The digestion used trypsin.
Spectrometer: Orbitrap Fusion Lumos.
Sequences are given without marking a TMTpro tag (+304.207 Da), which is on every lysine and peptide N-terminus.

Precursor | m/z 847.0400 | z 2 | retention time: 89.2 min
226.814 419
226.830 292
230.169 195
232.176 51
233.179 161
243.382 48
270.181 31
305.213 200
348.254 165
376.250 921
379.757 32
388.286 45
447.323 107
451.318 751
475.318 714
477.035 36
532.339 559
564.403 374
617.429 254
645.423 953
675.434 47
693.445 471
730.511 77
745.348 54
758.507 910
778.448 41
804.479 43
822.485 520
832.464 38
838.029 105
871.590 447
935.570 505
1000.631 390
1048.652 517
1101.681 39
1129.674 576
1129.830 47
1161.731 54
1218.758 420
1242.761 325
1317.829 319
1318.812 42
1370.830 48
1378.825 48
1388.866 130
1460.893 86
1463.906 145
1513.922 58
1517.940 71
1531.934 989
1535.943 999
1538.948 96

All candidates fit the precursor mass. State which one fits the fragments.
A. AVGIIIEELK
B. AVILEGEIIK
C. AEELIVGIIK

Answer: A
Series b and y, matched ions: 18 for A, 8 for B and 6 for C.

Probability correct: 0.99
Interpreted peaks: {"451.318": "y1", "564.403": "y2", "693.445": "y3", "822.485": "y4", "935.570": "y5", "1048.652": "y6", "1161.731": "y7", "1218.758": "y8", "1317.829": "y9", "376.250": "b1", "475.318": "b2", "532.339": "b3", "645.423": "b4", "758.507": "b5", "871.590": "b6", "1000.631": "b7", "1129.674": "b8", "1242.761": "b9", "675.434": "y3-H2O", "804.479": "y4-H2O", "348.254": "a1", "447.323": "a2", "617.429": "a4", "730.511": "a5", "1101.681": "a8", "838.029": "prec-H2O²⁺", "270.181": "int. VGI", "305.213": "tag ion"}